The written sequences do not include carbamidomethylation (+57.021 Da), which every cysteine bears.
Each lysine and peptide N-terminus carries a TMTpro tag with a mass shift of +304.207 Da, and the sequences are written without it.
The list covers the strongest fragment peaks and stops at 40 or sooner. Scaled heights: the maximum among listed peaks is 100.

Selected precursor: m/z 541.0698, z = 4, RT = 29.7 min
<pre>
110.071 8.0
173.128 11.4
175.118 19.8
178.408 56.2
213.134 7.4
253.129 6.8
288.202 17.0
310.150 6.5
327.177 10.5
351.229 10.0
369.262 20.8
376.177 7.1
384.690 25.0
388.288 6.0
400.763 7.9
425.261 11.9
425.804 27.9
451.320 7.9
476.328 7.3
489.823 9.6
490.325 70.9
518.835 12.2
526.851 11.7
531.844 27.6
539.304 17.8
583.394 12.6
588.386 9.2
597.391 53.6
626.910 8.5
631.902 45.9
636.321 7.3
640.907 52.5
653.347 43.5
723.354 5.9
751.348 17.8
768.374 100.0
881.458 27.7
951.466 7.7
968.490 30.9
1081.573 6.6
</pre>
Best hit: KLETLSLN[+0.9840]NNHLR
Certainty: high
Other contenders: -
Modifications: deamidation on N8 | Chemical formula: C82[13C]14H163N23[15N]4O28 | Theoretical neutral mass: 2160.2512 Da | Share of listed intensity explained: 79% | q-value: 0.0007 | From protein: Leucine-rich repeat-containing protein 57 (LRRC57, Q8N9N7) | Location: 86-98 | Species: Homo sapiens
Peak identities: {"175.118": "y1", "288.202": "y2", "425.261": "y3", "213.134": "y3^2", "539.304": "y4", "653.347": "y5", "327.177": "y5^2", "768.374": "y6", "384.690": "y6^2", "881.458": "y7", "968.490": "y8", "1081.573": "y9", "369.262": "b1^2", "425.804": "b2^2", "490.325": "b3^2", "597.391": "b5^2", "640.907": "b6^2", "636.321": "y5-NH3", "751.348": "y6-NH3", "376.177": "y6-NH3^2", "951.466": "y8-NH3", "531.844": "b4-H2O^2", "588.386": "b5-H2O^2", "631.902": "b6-H2O^2", "110.071": "Imm-H"}

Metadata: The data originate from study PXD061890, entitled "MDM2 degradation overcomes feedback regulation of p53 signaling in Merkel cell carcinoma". The sample was taken from Homo sapiens. Digestion was done with trypsin. The spectra come from Orbitrap Fusion Lumos, and fragmentation was by HCD.